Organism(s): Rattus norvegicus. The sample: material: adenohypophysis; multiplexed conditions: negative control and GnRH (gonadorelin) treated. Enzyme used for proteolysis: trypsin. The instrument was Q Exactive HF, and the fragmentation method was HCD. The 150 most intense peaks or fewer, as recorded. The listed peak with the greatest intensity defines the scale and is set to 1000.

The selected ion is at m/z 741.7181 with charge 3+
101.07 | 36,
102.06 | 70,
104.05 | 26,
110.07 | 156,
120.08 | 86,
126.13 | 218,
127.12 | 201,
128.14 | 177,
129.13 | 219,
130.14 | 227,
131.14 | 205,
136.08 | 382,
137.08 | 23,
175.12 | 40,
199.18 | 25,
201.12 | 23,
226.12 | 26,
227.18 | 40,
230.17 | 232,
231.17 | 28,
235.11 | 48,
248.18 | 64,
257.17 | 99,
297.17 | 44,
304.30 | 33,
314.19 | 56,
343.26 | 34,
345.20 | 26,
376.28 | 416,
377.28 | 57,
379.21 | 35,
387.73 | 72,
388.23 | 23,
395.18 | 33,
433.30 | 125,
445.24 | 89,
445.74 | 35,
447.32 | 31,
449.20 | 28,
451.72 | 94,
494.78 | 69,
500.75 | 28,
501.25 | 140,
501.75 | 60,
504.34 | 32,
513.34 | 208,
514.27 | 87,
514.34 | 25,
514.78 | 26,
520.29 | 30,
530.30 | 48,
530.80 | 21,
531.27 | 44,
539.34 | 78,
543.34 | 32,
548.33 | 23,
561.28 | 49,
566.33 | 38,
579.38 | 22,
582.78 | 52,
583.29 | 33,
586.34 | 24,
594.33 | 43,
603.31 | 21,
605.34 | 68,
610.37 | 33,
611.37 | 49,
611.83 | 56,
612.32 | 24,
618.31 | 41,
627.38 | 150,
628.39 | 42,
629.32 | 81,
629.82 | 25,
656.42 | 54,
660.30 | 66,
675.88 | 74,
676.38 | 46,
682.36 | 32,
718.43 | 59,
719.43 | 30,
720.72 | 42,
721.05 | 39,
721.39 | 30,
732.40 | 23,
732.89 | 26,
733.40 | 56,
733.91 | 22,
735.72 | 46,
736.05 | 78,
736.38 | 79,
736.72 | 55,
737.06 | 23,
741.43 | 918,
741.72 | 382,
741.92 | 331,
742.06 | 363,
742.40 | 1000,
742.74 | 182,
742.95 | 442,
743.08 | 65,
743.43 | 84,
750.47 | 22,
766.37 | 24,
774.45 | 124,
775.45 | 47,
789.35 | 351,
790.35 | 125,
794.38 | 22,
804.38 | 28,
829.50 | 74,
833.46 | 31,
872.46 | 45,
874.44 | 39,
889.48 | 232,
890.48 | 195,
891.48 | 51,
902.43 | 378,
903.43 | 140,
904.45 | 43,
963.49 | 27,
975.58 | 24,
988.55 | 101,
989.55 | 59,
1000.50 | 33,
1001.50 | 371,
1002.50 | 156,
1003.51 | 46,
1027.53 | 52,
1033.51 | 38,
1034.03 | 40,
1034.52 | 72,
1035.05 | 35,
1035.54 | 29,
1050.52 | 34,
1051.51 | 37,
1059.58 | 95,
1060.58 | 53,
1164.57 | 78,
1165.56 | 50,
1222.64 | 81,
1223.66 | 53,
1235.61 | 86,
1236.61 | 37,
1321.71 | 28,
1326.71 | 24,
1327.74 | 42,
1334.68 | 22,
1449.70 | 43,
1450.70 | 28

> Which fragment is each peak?
376.28: y1+ +K[TMT6plex]
513.34: y2+ +H
257.17: y2++
627.38: y3+ +N
314.19: y3++
774.45: y4+ +F
387.73: y4++
889.48: y5+ +D
445.24: y5++
988.55: y6+ +V
494.78: y6++
1059.58: y7+ +A
530.30: y7++
1222.64: y8+ +Y
611.83: y8++
1321.71: y9+ +V
345.20: b1+ +[TMT6plex]-D
531.27: b3+ +GE
660.30: b4+ +E
789.35: b5+ +E
902.43: b6+ +I
1001.50: b7+ +V
1164.57: b8+ +Y
1235.61: b9+ +A
1334.68: b10+ +V
1449.70: b11+ +D
379.21: y4-NH3++
603.31: y8-NH3++
874.44: a6+
735.72: p-H2O+++
736.05: p-NH3+++
741.72: p+++
235.11: int YA
449.20: int YAVD
102.06: Imm-E
110.07: Imm-H
120.08: Imm-F
136.08: Imm-Y
230.17: whole tag
126.13: reporter ion
127.12: reporter ion
128.14: reporter ion
129.13: reporter ion
130.14: reporter ion
131.14: reporter ion
137.08: Imm-Y 13C
231.17: whole tag 13C
377.28: y1+ 13C
388.23: y4++ 13C
445.74: y5++ 13C
514.34: y2+ 13C
530.80: y7++ 13C
628.39: y3+ 13C
736.38: p-NH3+++ 13C
736.72: p-NH3+++ 13C2
742.06: p+++ 13C
775.45: y4+ 13C
790.35: b5+ 13C
890.48: y5+ 13C
891.48: y5+ 13C2
903.43: b6+ 13C
989.55: y6+ 13C
1002.50: b7+ 13C
1003.51: b7+ 13C2
1060.58: y7+ 13C
1236.61: b9+ 13C
1450.70: b11+ 13C

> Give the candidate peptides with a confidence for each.
[TMT6plex]-DGEEEIVYAVDFNHK[TMT6plex]
How sure: 99%
Runners-up: none

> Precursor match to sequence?
m/z (calc) = 741.7160; error = +2.9 ppm.

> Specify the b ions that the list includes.
b1, b3, b4, b5, b6, b7, b8, b9, b10 and b11.

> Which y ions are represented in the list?
y1, y2, y3, y4, y5, y6, y7, y8 and y9.